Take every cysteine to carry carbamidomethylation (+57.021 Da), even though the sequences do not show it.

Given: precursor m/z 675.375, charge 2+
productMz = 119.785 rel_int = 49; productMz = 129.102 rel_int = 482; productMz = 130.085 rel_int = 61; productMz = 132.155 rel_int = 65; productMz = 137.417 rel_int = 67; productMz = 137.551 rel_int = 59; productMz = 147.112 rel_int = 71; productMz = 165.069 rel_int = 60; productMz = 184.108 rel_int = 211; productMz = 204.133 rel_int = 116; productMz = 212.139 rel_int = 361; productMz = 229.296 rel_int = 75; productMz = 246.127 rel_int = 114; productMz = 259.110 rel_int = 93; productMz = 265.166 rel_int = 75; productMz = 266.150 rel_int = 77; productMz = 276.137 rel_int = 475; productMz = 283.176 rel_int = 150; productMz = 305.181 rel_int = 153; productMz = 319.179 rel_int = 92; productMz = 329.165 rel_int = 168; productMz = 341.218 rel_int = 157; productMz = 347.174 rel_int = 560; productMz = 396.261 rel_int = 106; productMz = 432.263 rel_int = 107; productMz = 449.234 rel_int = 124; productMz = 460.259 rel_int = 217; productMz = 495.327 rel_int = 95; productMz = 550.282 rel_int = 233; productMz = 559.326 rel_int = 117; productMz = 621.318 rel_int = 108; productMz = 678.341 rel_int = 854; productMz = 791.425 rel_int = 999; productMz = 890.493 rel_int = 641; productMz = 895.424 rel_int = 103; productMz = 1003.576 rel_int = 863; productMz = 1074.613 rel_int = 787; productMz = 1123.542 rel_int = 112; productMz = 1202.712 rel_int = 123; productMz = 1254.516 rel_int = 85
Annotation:
147.112	y(1)
204.133	y(2)
305.181	y(3)
449.234	y(5)
550.282	y(6)
621.318	y(7)
678.341	y(8)
791.425	y(9)
890.493	y(10)
1003.576	y(11)
1074.613	y(12)
1202.712	y(13)
276.137	b(2)
347.174	b(3)
460.259	b(4)
559.326	b(5)
129.102	y(1)-H2O
130.085	y(1)-NH3
212.139	b(2)-CH4SO
259.110	b(2)-NH3
283.176	b(3)-CH4SO
329.165	b(3)-H2O
396.261	b(4)-CH4SO
495.327	b(5)-CH4SO
319.179	a(3)
432.263	a(4)
341.218	internal VIGA
Rank 1: M(+15.99)KALVIGATGSTGK (very high, 99%)
Chemical formula: C57H104N16O19S
Calculated monoisotopic mass: 1348.7384 Da
Intensity explained: 88%
Cleavages seen: 12 of 13
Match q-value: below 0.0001
Order not fixed by the main ion series: G10-S11

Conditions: The biological source of the sample is Flavobacterium johnsoniae UW101. Sample conditions: strain: UW101; extract: SDS-PAGE gel bands, trypsin digest. Peptides were generated by digestion with trypsin. MS instrument: Orbitrap Fusion Lumos.